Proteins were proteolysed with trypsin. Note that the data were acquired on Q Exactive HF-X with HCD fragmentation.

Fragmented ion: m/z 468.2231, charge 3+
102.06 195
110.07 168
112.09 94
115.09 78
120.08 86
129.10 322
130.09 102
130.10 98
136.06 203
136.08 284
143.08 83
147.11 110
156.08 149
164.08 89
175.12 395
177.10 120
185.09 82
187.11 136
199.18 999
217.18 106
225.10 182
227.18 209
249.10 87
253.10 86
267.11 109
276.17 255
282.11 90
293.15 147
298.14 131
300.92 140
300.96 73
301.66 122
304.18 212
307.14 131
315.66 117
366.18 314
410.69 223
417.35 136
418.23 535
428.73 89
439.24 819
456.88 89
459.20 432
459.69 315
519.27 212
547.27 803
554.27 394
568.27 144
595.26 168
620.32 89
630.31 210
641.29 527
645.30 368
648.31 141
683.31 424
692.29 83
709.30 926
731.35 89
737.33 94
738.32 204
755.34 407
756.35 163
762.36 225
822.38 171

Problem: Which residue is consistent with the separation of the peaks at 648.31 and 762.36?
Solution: The gap equals 114.05 and corresponds to asparagine (N), which has a residue mass of 114.04.

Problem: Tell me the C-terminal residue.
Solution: The residue is arginine (R).

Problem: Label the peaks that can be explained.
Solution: 175.12 y1, 276.17 y2, 439.24 y3, 554.27 y4, 641.29 y5, 755.34 y6, 304.18 b2, 418.23 b3, 547.27 b4, 648.31 b5, 762.36 b6, 737.33 y6-H2O, 738.32 y6-NH3, 630.31 b5-H2O, 315.66 b5-H2O(2+), 519.27 a4, 620.32 a5, 102.06 imm E, 112.09 imm R-NH3, 120.08 imm F, 136.08 imm Y

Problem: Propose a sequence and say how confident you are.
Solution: RFNETNSDYTR
Chance of being right: 99%

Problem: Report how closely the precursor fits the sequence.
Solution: Expected m/z 468.2164; deviation +14.4 ppm.

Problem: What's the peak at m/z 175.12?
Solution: Assignment for m/z 175.12: y1, i.e. the last residue (R), charge 1+.

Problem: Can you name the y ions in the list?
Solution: y1, y2, y3, y4, y5 and y6.